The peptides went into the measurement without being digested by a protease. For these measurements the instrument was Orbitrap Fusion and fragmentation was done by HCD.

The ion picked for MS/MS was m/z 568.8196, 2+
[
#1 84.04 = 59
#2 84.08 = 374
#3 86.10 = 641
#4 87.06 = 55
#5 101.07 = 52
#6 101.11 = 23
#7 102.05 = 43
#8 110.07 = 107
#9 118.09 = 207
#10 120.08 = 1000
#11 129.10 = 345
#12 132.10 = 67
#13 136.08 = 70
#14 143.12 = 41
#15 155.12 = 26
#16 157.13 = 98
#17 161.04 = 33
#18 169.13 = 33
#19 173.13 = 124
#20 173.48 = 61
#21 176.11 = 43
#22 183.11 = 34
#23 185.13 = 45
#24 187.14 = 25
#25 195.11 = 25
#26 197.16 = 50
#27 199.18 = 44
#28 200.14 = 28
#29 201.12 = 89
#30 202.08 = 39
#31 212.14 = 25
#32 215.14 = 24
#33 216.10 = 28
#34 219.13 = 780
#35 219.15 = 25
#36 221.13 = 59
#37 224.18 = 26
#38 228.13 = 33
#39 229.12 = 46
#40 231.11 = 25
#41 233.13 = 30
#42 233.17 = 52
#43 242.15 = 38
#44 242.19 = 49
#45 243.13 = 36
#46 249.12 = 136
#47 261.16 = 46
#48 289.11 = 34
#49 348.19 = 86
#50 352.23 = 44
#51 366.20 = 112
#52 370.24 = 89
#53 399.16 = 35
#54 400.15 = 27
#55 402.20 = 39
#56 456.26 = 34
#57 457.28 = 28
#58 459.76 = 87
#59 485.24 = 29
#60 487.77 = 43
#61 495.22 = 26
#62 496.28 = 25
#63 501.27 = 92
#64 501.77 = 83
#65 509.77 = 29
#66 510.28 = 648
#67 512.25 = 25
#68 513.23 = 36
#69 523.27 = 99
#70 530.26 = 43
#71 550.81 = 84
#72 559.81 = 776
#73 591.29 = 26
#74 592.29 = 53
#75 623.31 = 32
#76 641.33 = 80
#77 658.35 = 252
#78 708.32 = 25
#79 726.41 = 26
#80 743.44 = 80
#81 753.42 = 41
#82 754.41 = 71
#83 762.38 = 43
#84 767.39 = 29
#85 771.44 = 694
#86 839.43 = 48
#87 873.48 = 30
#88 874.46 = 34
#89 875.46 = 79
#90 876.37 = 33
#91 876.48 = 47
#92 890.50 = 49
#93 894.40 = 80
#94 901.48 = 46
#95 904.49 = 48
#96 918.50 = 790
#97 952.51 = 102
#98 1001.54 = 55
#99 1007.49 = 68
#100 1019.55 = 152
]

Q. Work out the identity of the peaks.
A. immonium Q-NH3 (84.04); immonium K-NH3 (84.08); immonium L/I (86.10); immonium N (87.06); immonium Q (101.07); a1 (101.11); y1 (118.09); immonium F (120.08); NI-CO internal (200.14); y2-H2O (201.12); SN internal (202.08); QS internal (216.10); y2 (219.13); FT-CO internal (221.13); b2-H2O (224.18); NI internal (228.13); FT-H2O internal (231.11); IF-CO internal (233.17); LQ internal (242.15); b2 (242.19); FT internal (249.12); IF internal (261.16); SSN internal (289.11); y3-H2O (348.19); b3-H2O (352.23); y3 (366.20); b3 (370.24); SSNI internal (402.20); b4 (457.28); b8++ (459.76); b9-H2O++ (501.27); b9-NH3++ (501.77); b9++ (510.28); precursor-H2O++ (559.81); b6-NH3 (641.33); b6 (658.35); a7 (743.44); b7-H2O (753.42); b7-NH3 (754.41); y7 (767.39); b7 (771.44); b8-NH3 (901.48); b8 (918.50); b9-H2O (1001.54); b9 (1019.55)

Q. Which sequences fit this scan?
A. KLQSSNIFTV
Probability: 0.99

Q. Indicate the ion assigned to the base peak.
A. Peak at m/z 120.08, assigned immonium F: the immonium ion of phenylalanine.

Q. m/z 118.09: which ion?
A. The peak at m/z 118.09 is assigned to y1, which represents the last residue (V), charge 1+.

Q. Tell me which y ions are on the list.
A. y1, y2, y3 and y7.